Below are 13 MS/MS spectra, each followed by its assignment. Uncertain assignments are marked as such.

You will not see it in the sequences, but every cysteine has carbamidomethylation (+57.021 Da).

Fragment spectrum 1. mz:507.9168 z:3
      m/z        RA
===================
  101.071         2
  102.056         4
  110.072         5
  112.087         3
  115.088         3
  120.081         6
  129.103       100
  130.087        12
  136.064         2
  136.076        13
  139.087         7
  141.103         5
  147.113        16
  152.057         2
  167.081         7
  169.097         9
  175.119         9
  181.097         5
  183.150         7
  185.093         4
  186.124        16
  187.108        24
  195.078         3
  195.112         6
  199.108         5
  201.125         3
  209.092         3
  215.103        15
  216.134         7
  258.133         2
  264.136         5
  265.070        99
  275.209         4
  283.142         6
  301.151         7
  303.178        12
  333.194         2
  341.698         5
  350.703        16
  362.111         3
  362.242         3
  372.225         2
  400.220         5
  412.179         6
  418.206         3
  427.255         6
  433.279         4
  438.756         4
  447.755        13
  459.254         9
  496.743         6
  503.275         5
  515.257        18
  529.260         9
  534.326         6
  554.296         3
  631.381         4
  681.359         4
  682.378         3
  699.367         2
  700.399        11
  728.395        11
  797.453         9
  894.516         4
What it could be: {"GKDVEPPS[Phospho]PTASKK via the M+1 peak": "fairly confident, 90%"}
What each peak is:
- 147.11: y1
- 275.21: y2
- 362.24: y3
- 433.28: y4
- 534.33: y5
- 631.38: y6
- 496.74: y9^2
- 186.12: b2
- 301.15: b3
- 400.22: b4
- 529.26: b5
- 129.10: y1-H2O
- 130.09: y1-NH3
- 700.40: y7-H3PO4
- 350.70: y7-H3PO4^2
- 797.45: y8-H3PO4
- 894.52: y9-H3PO4
- 447.76: y9-H3PO4^2
- 169.10: b2-NH3
- 283.14: b3-H2O
- 372.23: a4
- 362.11: int. PPS[Phospho]
- 102.06: Imm-E

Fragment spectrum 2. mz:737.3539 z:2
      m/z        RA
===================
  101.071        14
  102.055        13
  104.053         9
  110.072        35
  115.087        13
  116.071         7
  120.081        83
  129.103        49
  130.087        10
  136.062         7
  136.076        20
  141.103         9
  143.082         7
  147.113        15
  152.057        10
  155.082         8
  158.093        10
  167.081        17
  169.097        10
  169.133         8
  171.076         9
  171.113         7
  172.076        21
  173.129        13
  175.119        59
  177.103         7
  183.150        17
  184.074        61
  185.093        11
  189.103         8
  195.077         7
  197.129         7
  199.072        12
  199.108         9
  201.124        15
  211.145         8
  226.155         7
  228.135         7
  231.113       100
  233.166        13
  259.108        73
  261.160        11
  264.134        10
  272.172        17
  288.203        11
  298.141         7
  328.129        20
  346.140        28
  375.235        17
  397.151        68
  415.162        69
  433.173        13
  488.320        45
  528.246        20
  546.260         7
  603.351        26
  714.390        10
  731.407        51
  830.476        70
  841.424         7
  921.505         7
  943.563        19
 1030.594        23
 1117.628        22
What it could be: {"[Acetyl]-S[Phospho]FSSLVQDLSLR": "fairly confident, 95%"}
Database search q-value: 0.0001
Species: Neurospora crassa
What each peak is:
- 175.12: y1
- 288.20: y2
- 375.24: y3
- 488.32: y4
- 603.35: y5
- 731.41: y6
- 830.48: y7
- 943.56: y8
- 1030.59: y9
- 1117.63: y10
- 158.09: y1-NH3
- 714.39: y6-NH3
- 259.11: b2-H3PO4
- 346.14: b3-H3PO4
- 433.17: b4-H3PO4
- 546.26: b5-H3PO4
- 173.13: int. SL-CO
- 201.12: int. SL
- 228.14: int. VQ
- 101.07: Imm-Q
- 120.08: Imm-F

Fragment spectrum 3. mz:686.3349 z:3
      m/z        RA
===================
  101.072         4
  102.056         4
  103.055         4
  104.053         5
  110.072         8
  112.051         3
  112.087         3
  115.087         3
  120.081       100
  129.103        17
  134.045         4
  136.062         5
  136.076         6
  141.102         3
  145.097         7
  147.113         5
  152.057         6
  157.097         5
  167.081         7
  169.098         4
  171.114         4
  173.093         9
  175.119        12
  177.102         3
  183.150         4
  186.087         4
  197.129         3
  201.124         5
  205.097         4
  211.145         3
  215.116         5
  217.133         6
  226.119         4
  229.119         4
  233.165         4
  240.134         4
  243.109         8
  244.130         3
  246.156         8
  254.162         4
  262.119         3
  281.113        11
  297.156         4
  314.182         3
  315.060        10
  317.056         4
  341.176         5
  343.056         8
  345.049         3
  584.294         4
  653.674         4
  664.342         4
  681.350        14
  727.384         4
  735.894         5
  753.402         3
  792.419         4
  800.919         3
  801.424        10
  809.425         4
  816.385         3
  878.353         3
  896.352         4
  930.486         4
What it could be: {"VGGGAFSATGLRDS[Phospho]LRGEAR": "tentative, 45%", "VGGGAFS[Phospho]ATGLRDSLRGEAR": "doubtful, 35%", "VGGGAFSAT[Phospho]GLRDSLRGEAR": "doubtful, 10%"}
Species: Neurospora crassa
What each peak is (first sequence):
- 175.12: y1
- 246.16: y2
- 157.10: b2
- 735.89: y14-H3PO4^2
- 809.43: y15-H3PO4^2
- 930.49: y19-H3PO4^2
- 129.10: a2
- 653.67: precursor-H3PO4^3
- 186.09: int. GGA
- 243.11: int. GGGA
- 102.06: Imm-E
- 112.09: Imm-R-NH3
- 120.08: Imm-F

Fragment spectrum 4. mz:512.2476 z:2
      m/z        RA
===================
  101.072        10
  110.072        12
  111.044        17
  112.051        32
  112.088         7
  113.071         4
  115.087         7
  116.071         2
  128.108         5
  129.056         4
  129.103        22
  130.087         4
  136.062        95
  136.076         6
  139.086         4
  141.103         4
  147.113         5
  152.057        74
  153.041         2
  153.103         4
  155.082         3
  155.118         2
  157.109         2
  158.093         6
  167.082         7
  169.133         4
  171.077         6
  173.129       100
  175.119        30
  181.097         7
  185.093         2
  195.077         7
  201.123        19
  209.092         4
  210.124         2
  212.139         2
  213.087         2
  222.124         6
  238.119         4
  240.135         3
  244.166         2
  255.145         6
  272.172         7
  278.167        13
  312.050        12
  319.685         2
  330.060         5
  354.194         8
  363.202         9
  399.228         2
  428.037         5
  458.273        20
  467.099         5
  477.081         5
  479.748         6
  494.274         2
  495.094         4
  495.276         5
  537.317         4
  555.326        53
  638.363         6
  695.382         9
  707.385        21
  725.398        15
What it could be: {"TVST[Phospho]PPVSR": "fairly confident, 95%"}
Species: Neurospora crassa
What each peak is:
- 175.12: y1
- 458.27: y4
- 555.33: y5
- 278.17: y5^2
- 201.12: b2
- 157.11: y1-H2O
- 158.09: y1-NH3
- 537.32: y5-H2O
- 638.36: y6-H3PO4
- 319.69: y6-H3PO4^2
- 725.40: y7-H3PO4
- 363.20: y7-H3PO4^2
- 173.13: a2
- 112.09: Imm-R-NH3

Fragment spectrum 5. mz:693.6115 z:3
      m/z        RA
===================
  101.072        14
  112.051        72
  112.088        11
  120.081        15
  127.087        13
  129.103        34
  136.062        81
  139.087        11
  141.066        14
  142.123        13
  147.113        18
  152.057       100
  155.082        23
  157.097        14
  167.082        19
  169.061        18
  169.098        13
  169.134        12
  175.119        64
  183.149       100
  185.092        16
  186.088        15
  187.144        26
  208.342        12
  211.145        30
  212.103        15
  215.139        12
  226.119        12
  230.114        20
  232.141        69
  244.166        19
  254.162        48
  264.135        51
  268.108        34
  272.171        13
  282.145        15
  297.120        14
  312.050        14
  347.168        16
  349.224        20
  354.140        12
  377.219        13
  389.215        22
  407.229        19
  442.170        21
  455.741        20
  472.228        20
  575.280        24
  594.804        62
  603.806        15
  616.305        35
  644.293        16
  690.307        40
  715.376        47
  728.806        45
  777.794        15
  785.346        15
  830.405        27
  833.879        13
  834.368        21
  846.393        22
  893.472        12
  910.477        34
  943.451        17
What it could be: {"RPSAMS[Phospho]TS[Phospho]TGPGVDADVDR": "doubtful, 20%", "RPSAMS[Phospho]T[Phospho]STGPGVDADVDR": "doubtful, 15%", "RPSAMS[Phospho]TST[Phospho]GPGVDADVDR": "doubtful, 10%", "RPS[Phospho]AMS[Phospho]TSTGPGVDADVDR": "doubtful, 10%"}
What each peak is (first sequence):
- 175.12: y1
- 389.22: y3
- 575.28: y5
- 690.31: y6
- 846.39: y8
- 943.45: y9
- 472.23: y9^2
- 254.16: b2
- 112.09: Imm-R-NH3

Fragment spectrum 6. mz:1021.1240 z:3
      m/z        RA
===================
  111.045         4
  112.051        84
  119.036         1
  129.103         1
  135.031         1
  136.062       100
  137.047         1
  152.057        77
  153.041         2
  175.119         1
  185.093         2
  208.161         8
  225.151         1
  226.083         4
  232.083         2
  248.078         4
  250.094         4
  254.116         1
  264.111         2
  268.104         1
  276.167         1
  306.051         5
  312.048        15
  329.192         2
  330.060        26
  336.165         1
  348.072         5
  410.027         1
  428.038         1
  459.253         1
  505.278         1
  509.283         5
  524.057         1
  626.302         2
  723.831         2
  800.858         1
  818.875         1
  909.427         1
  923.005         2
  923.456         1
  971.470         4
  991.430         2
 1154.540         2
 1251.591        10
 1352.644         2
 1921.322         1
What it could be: {"ATRPT[Phospho]PTADPSSTTSSATPSGTSSTEAASTR": "leaning, 75%", "ATRPTPT[Phospho]ADPSSTTSSATPSGTSSTEAASTR": "doubtful, 10%"}
Species: Neurospora crassa
What each peak is (first sequence):
- 175.12: y1
- 276.17: y2
- 505.28: y5
- 909.43: y9
- 1154.54: y12
- 1251.59: y13
- 626.30: y13^2
- 1352.64: y14
- 329.19: b3
- 991.43: b9
- 509.28: b5-H3PO4
- 723.83: b14-H2O^2

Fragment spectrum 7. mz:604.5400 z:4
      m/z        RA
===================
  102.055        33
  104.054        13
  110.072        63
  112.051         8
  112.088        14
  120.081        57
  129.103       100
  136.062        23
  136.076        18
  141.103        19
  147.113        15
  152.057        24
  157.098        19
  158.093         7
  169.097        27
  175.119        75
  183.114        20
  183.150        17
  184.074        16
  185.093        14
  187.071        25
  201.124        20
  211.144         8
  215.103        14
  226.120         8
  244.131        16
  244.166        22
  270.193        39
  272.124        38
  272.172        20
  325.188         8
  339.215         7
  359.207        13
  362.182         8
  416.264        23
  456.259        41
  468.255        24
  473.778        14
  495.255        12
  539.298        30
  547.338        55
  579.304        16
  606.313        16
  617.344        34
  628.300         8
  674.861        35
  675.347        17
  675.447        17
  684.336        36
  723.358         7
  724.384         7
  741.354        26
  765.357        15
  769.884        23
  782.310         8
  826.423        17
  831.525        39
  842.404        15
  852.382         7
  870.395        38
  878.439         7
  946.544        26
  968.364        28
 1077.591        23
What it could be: {"RIS[Phospho]ETDGEVDGVMDGVKPFKR": "fairly confident, 95%"}
Species: Neurospora crassa
What each peak is:
- 175.12: y1
- 547.34: y4
- 183.11: y4^3
- 831.53: y7
- 416.26: y7^2
- 946.54: y8
- 473.78: y8^2
- 1077.59: y9
- 539.30: y9^2
- 617.34: y11^2
- 674.86: y12^2
- 724.38: y13^2
- 270.19: b2
- 782.31: b6
- 968.36: b8
- 158.09: y1-NH3
- 339.22: b3-H3PO4
- 468.26: b4-H3PO4
- 684.34: b6-H3PO4
- 741.35: b7-H3PO4
- 870.40: b8-H3PO4
- 129.10: int. GV-CO
- 157.10: int. GV
- 187.07: int. GE
- 215.10: int. VD
- 272.12: int. VDG
- 102.06: Imm-E
- 104.05: Imm-M
- 112.09: Imm-R-NH3
- 120.08: Imm-F

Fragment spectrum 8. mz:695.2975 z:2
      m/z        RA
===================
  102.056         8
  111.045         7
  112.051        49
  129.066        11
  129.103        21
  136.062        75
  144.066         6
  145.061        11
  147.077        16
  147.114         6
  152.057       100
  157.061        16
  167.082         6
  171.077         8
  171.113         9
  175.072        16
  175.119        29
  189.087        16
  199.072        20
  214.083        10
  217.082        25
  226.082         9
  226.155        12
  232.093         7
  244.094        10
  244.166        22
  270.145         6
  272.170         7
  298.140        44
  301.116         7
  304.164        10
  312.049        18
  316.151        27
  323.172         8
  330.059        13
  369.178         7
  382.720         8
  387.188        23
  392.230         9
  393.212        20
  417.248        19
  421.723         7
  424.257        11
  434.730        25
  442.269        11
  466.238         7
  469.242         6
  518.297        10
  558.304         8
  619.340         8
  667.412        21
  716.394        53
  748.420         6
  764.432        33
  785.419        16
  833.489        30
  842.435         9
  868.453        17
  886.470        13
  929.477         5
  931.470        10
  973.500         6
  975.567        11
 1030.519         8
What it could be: {"SSSGSTS[Phospho]PTTLER": "confident, 99%"}
Species: Neurospora crassa
What each peak is:
- 175.12: y1
- 304.16: y2
- 417.25: y3
- 518.30: y4
- 619.34: y5
- 716.39: y6
- 175.07: b2
- 785.42: y7-H3PO4
- 393.21: y7-H3PO4^2
- 886.47: y8-H3PO4
- 973.50: y9-H3PO4
- 1030.52: y10-H3PO4
- 157.06: b2-H2O
- 244.09: b3-H2O
- 301.12: b4-H2O
- 147.08: a2
- 214.08: int. SSG-H2O
- 232.09: int. SSG
- 102.06: Imm-E

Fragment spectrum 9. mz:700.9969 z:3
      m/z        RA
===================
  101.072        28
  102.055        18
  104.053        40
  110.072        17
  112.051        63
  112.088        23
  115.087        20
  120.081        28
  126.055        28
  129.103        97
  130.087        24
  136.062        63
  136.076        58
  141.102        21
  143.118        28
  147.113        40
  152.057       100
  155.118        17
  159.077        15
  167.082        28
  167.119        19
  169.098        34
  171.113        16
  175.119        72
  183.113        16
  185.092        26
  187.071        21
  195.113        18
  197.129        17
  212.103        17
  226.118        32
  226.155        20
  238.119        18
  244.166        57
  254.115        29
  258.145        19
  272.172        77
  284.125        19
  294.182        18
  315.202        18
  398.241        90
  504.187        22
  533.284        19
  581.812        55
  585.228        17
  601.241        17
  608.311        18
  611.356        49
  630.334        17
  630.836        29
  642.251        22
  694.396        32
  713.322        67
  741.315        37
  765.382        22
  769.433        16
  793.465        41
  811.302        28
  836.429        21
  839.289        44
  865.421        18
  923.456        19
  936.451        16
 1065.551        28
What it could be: {"APS[Phospho]PAPPVADQVVT[Phospho]PIEPR": "confident, 99%"}
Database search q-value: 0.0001
Species: Neurospora crassa
What each peak is:
- 175.12: y1
- 272.17: y2
- 611.36: y5
- 169.10: b2
- 504.19: b5
- 601.24: b6
- 694.40: y6-H3PO4
- 793.47: y7-H3PO4
- 238.12: b3-H3PO4
- 141.10: a2
- 101.07: Imm-Q
- 102.06: Imm-E
- 112.09: Imm-R-NH3

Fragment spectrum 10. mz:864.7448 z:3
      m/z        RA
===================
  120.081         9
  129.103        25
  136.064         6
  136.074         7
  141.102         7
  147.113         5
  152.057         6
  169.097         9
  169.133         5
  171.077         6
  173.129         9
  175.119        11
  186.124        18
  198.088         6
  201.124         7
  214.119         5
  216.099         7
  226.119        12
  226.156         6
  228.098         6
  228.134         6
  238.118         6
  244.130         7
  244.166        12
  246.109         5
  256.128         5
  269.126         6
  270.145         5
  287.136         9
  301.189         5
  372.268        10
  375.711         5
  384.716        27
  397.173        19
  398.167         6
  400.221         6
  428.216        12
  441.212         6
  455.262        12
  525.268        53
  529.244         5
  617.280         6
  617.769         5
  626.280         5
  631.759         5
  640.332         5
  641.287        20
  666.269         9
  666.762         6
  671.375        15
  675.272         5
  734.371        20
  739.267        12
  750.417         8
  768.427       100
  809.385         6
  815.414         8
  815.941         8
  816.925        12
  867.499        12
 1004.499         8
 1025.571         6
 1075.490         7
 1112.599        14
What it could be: {"DKAGS[Phospho]AEPASANTSISSAVPPSDKPK": "fairly confident, 90%"}
Species: Neurospora crassa
What each peak is:
- 147.11: y1
- 244.17: y2
- 671.38: y6
- 768.43: y7
- 384.72: y7^2
- 867.50: y8
- 1025.57: y10
- 1112.60: y11
- 244.13: b2
- 739.27: b7
- 129.10: y1-H2O
- 226.16: y2-H2O
- 750.42: y7-H2O
- 375.71: y7-H2O^2
- 226.12: b2-H2O
- 441.21: b5-H3PO4
- 641.29: b7-H3PO4
- 809.39: b9-H3PO4
- 631.76: b13-H2O^2
- 675.27: b14-H2O^2
- 141.10: int. PA-CO
- 169.10: int. PA
- 173.13: int. SI-CO
- 198.09: int. NT-H2O
- 201.12: int. SI
- 216.10: int. NT
- 228.10: int. SSA-H2O
- 238.12: int. PAS-H2O
- 246.11: int. SSA
- 256.13: int. PAS
- 269.13: int. ANT-H2O
- 287.14: int. ANT
- 397.17: int. PPSD
- 428.22: int. PSDK
- 525.27: int. PPSDK

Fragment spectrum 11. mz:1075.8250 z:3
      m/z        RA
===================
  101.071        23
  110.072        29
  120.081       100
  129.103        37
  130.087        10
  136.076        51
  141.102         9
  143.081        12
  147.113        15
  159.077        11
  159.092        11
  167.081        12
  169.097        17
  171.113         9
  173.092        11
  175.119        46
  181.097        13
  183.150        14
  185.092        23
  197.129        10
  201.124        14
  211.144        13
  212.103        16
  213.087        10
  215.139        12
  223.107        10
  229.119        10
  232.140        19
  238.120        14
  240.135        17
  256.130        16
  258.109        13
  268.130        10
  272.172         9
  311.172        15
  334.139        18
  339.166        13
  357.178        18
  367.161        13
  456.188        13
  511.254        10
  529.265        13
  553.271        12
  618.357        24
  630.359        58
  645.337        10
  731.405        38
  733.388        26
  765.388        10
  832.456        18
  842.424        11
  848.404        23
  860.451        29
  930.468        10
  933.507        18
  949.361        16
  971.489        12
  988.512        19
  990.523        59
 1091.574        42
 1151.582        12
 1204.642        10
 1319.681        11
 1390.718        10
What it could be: {"ATTTAT[Phospho]PPHNDSADDLFADLTGTVDQTTIR": "leaning, 75%", "ATTTATPPHNDS[Phospho]ADDLFADLTGTVDQTTIR": "doubtful, 5%", "ATTT[Phospho]ATPPHNDSADDLFADLTGTVDQTTIR": "doubtful, 5%"}
Species: Neurospora crassa
What each peak is (first sequence):
- 175.12: y1
- 618.36: y5
- 733.39: y6
- 832.46: y7
- 933.51: y8
- 990.52: y9
- 1091.57: y10
- 1319.68: y12
- 1390.72: y13
- 173.09: b2
- 256.13: b3-H2O
- 357.18: b4-H2O
- 529.27: b6-H3PO4
- 334.14: int. FAD
- 101.07: Imm-Q
- 110.07: Imm-H
- 120.08: Imm-F

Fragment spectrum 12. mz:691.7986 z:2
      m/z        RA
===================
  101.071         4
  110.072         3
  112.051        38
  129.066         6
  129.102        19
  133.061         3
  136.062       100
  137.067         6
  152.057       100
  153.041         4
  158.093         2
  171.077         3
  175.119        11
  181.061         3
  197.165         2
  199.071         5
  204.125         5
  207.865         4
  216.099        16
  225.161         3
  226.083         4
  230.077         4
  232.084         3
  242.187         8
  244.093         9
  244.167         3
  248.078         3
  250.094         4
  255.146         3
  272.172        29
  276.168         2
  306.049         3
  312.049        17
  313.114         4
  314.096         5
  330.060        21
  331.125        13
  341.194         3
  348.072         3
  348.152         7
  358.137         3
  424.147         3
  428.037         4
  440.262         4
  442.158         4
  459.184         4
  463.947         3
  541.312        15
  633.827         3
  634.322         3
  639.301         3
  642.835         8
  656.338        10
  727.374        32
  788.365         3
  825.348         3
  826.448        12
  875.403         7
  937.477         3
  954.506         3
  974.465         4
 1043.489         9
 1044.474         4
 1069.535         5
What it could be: {"TNDQVADTVS[Phospho]PR": "confident, 99%"}
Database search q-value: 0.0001
Species: Neurospora crassa
What each peak is:
- 175.12: y1
- 272.17: y2
- 825.35: y7
- 216.10: b2
- 331.13: b3
- 459.18: b4
- 158.09: y1-NH3
- 255.15: y2-NH3
- 341.19: y3-H3PO4
- 440.26: y4-H3PO4
- 541.31: y5-H3PO4
- 656.34: y6-H3PO4
- 727.37: y7-H3PO4
- 826.45: y8-H3PO4
- 954.51: y9-H3PO4
- 1069.54: y10-H3PO4
- 199.07: b2-NH3
- 313.11: b3-H2O
- 314.10: b3-NH3
- 442.16: b4-NH3
- 358.14: int. NDQ
- 101.07: Imm-Q

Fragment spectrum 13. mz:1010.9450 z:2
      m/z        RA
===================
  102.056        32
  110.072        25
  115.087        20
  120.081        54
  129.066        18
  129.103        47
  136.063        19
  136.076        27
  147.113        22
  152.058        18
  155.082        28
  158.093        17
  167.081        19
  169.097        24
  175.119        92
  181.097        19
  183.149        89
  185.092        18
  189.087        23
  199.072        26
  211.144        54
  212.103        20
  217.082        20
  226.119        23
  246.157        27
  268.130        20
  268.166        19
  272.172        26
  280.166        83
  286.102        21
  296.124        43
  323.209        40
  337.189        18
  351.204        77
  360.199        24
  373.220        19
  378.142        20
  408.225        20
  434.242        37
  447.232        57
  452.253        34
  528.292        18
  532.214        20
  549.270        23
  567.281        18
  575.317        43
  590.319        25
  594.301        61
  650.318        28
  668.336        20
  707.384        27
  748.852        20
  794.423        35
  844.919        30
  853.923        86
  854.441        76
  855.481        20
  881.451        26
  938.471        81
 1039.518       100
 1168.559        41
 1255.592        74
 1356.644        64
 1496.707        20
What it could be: {"DTPLS[Phospho]ATSETGSSLFSNAR": "confident, 99%"}
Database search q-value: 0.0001
Species: Neurospora crassa
What each peak is:
- 175.12: y1
- 246.16: y2
- 360.20: y3
- 447.23: y4
- 594.30: y5
- 707.38: y6
- 794.42: y7
- 881.45: y8
- 938.47: y9
- 1039.52: y10
- 1168.56: y11
- 1255.59: y12
- 1356.64: y13
- 217.08: b2
- 158.09: y1-NH3
- 1496.71: y15-H3PO4
- 748.85: y15-H3PO4^2
- 853.92: y17-H3PO4^2
- 199.07: b2-H2O
- 296.12: b3-H2O
- 567.28: b6-H3PO4
- 189.09: a2
- 183.15: int. PL-CO
- 211.14: int. PL
- 378.14: int. PLS[Phospho]
- 102.06: Imm-E
- 120.08: Imm-F

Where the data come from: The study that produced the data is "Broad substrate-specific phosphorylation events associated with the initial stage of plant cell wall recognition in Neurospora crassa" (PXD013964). The biological source of the sample is Neurospora crassa. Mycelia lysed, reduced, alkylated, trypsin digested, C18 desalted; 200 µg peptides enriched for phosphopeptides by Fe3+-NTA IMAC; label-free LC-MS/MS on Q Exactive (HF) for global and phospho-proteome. The enzyme used for digestion was trypsin.